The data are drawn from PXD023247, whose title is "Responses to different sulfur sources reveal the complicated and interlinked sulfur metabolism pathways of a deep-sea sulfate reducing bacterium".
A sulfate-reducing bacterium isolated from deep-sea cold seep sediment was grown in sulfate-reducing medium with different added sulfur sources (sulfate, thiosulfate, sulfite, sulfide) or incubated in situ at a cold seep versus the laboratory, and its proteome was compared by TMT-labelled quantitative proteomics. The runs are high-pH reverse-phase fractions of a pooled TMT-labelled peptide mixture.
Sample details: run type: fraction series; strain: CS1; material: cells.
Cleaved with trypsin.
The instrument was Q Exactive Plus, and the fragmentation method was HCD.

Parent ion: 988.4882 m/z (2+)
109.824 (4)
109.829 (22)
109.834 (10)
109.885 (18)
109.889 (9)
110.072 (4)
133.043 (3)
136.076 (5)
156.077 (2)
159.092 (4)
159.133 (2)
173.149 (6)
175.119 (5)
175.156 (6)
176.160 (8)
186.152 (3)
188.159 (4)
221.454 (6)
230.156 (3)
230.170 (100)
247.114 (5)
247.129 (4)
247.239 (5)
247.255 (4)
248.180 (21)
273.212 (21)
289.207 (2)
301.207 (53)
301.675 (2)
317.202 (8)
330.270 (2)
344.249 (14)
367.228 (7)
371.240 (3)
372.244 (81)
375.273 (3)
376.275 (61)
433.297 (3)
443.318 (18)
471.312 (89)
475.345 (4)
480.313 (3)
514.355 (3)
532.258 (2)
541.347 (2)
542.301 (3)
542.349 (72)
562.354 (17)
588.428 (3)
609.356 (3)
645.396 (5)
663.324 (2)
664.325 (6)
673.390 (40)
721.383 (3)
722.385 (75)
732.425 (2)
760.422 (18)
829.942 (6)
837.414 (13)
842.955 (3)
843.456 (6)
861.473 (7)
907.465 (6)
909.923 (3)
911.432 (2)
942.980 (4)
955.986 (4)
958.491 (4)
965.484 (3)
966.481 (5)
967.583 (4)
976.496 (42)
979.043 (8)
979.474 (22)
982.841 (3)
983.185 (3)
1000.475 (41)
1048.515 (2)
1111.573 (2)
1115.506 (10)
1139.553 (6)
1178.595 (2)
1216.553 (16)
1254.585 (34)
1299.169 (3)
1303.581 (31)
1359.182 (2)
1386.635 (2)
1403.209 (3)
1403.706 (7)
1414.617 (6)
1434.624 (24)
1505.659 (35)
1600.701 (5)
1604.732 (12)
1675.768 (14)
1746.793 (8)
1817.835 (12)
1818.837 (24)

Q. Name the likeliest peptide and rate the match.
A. [TMT6plex]-AAVAMSTDYDC[Carbamidomethyl]WK[TMT6plex] (0.99)

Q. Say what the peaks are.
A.
133.043  immonium C(cam)
136.076  immonium Y
159.092  immonium W
230.170  intact tag
273.212  a1
301.207  b1
344.249  a2
372.244  b2
376.275  y1
443.318  a3
471.312  b3
514.355  a4
542.349  b4
562.354  y2
645.396  a5
673.390  b5
722.385  y3
732.425  a6
760.422  b6
837.414  y4
843.456  b7-H2O
861.473  b7
958.491  b8-H2O
976.496  b8
979.474  prec-H2O++
1000.475  y5
1115.506  y6
1139.553  b9
1216.553  y7
1254.585  b10
1303.581  y8
1414.617  b11
1434.624  y9
1505.659  y10
1600.701  b12
1604.732  y11
1675.768  y12

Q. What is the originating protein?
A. Purine nucleoside phosphorylase (E8L03_03545, A0ABX6NBT3), residues 203 to 215; number of other genes with the same peptide: 1.

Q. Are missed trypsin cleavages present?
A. None were missed.